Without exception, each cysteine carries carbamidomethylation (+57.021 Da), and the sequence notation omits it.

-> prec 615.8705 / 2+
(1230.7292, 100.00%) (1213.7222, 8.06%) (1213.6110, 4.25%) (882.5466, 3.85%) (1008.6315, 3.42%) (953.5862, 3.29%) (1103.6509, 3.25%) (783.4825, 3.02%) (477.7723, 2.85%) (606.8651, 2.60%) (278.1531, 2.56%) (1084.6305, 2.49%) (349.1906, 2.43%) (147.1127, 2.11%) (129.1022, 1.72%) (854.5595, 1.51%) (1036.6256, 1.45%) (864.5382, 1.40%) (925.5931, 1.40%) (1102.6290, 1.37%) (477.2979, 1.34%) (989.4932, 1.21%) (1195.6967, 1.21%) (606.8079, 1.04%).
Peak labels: y(1) = 147.1127, y(2) = 278.1531, y(3) = 349.1906, b(7) = 783.4825, b(8) = 882.5466, b(9) = 953.5862, b(9)^2 = 477.2979, b(10) = 1084.6305, y(1)-H2O = 129.1022, b(8)-H2O = 864.5382, a(8) = 854.5595, a(9) = 925.5931, parent-H2O^2 = 606.8651, parent = 1230.7292
Rank 1: AVRTLNKVAMK (90%)
Modified residues: none
Formula: C53H99N17O14S
Calculated mass: 1229.7278 Da
Mass error: -1.1 ppm
Share of listed intensity explained: 82%
Observed mass: 1229.726 Da
Order not fixed by the main ion series: A1-K7

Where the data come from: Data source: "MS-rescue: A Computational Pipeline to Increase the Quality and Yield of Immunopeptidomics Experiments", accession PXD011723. Organism of origin: Homo sapiens. Protease digestion: not performed. The experiment used Orbitrap Fusion Lumos as its mass spectrometer.